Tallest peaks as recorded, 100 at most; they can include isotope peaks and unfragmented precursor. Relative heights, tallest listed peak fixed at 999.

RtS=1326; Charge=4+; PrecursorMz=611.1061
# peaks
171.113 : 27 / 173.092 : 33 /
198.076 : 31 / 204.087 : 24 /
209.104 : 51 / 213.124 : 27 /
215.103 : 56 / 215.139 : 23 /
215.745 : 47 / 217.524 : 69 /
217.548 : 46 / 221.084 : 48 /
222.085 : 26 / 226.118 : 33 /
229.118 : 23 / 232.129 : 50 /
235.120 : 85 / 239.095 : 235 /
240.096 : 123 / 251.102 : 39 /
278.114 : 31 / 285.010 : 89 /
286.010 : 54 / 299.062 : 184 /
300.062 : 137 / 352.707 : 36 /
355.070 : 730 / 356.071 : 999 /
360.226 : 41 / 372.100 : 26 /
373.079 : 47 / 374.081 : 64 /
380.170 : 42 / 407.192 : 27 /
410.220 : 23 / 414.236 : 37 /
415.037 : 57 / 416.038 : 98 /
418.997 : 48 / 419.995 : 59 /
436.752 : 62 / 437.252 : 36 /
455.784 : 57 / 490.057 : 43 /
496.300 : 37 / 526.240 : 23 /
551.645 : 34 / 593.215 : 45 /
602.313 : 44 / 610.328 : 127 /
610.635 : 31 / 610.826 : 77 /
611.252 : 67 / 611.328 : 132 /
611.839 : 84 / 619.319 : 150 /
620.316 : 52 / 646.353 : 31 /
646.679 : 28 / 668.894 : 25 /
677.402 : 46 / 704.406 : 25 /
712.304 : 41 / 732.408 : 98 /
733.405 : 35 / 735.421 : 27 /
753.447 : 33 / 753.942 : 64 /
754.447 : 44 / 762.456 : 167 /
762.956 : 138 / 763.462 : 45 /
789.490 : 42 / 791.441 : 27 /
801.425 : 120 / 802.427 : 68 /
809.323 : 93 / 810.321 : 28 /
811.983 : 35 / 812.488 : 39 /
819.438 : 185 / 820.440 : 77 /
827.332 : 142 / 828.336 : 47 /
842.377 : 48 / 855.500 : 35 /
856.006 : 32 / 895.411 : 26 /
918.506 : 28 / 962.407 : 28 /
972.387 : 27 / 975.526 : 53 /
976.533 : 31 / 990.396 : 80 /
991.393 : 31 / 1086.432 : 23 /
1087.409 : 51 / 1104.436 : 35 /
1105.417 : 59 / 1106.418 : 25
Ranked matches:
- AVRYELSVGLNKGHKTSKIKNV - 0.99
Modified residues: none
Precursor error: +1.6 ppm
Intensity explained: 25%
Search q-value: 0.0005
Observed mass: 2440.395 Da
Residues whose order the peaks leave open: A1-V2, R3-E5, N11-K15, T16-I19, N21-V22
Marked peaks:
ion	m/z
b2	171.113
y2-NH3	215.103
y2	232.129
y3	360.226
b7++	410.220
b15+++	551.645
b5	619.319
y12-NH3++	668.894
y12++	677.402
a6	704.406
b6	732.408
b6 isotope	733.405
y14-H2O++	753.447
y14-NH3++	753.942
y14-NH3++ isotope	754.447
y14++	762.456
y14++ isotope	762.956
y14++ 2nd isotope	763.462
y7	789.490
a7	791.441
b7-H2O	801.425
b7-H2O isotope	802.427
y15++	811.983
y15++ isotope	812.488
b7	819.438
b7 isotope	820.440
y16++	855.500
y16++ isotope	856.006
b8	918.506
b9	975.526
b9 isotope	976.533

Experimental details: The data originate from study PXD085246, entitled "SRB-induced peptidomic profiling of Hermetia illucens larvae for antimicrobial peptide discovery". The biological source of the sample is Hermetia illucens. Sample conditions: material: whole larvae; time: fifth-instar larvae, 24 h after challenge; treatment: untreated control; extract: 8 M urea lysate, ultrafiltration filtrate (peptides). Take into account that no protease digestion was applied to these peptides. Fragmentation: HCD; instrument: Q Exactive HF-X.